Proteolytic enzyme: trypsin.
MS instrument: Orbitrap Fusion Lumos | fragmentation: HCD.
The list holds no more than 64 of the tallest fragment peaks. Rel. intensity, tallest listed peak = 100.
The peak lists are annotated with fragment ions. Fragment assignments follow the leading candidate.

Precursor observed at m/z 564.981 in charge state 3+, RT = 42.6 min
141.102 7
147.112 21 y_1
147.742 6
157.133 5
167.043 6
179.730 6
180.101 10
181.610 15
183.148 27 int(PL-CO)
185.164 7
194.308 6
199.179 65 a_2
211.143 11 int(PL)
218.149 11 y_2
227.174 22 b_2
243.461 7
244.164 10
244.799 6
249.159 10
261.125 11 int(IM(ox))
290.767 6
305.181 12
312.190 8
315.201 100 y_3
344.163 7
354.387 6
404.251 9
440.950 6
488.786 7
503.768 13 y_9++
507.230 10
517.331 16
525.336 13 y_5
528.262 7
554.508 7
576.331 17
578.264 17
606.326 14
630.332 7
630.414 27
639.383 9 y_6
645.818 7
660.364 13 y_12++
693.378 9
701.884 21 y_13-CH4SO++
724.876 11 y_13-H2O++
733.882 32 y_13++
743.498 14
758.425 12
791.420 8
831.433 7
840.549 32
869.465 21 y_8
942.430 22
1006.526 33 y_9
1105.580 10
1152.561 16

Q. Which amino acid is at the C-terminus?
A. The residue is lysine (K).

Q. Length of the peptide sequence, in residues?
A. 15 residues.

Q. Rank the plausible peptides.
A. {"IIM(ox)LTVHTENPLPAK": "confident, 99%"}

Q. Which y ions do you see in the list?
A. y1, y2, y3, y5, y6, y8, y9, y12 and y13.

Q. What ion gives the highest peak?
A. That's y_3 at m/z 315.201, in other words the last 3 residues (PAK), charge 1+.